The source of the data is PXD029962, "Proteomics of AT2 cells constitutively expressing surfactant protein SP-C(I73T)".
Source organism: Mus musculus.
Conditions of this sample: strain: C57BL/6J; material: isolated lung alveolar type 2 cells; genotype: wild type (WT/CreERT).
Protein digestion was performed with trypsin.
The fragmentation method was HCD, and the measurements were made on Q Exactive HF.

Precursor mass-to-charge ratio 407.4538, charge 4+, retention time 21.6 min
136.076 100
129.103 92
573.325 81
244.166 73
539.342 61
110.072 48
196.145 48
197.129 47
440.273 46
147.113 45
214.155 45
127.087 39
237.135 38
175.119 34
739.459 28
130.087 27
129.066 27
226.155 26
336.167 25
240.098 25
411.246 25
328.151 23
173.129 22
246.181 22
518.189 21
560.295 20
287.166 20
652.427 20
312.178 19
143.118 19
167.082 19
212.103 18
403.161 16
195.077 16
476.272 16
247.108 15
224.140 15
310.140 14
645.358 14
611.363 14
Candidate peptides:
1) QEYDES[-18.0106]GPSIVHRK - possible, 40%
2) QEYDE[-18.0106]SGPSIVHRK - unlikely, 25%
3) QEYD[-18.0106]ESGPSIVHRK - unlikely, 15%
4) QE[-18.0106]YDESGPSIVHRK - unlikely, 5%
5) anything else - unlikely, 15%
Too few site-determining ions to place the modification firmly.
Fragment matches (first sequence):
| m/z | ion |
|---|---|
| 147.113 | y1+ |
| 440.273 | y3+ |
| 539.342 | y4+ |
| 652.427 | y5+ |
| 739.459 | y6+ |
| 129.103 | y1-H2O+ |
| 130.087 | y1-NH3+ |
| 240.098 | b2-H2O+ |
| 403.161 | b3-H2O+ |
| 518.189 | b4-H2O+ |
| 110.072 | immonium H |
| 136.076 | immonium Y |